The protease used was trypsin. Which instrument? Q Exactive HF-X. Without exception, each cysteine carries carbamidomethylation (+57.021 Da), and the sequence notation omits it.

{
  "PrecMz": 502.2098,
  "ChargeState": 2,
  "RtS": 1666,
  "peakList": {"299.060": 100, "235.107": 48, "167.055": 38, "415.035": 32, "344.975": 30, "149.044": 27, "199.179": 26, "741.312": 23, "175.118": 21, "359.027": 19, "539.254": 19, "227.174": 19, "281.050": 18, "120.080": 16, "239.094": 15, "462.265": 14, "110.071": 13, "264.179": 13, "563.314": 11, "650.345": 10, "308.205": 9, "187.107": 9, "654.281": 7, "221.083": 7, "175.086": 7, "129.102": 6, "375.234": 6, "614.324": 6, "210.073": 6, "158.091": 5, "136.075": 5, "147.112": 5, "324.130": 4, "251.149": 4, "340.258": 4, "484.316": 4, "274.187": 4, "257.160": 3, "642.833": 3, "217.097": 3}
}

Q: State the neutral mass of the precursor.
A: Take the m/z, subtract 1.00728, multiply what remains by 2, and you get 1002.405 Da.

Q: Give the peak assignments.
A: [(175.118, "y1 +R"), (539.254, "y4 +SYN"), (654.281, "y5 +D"), (741.312, "y6 +S"), (158.091, "y1-NH3"), (235.107, "a2"), (120.080, "immonium F"), (136.075, "immonium Y")]

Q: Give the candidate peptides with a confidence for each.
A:
- DFSDSYNR (very high, 99%)
Likely interfering peptide: ILILHADHEQNASTSTVR [z=4] - b2 227.174, y2 274.187, b3 340.258, y3 375.234, y4 462.265, y5 563.314, y6 650.345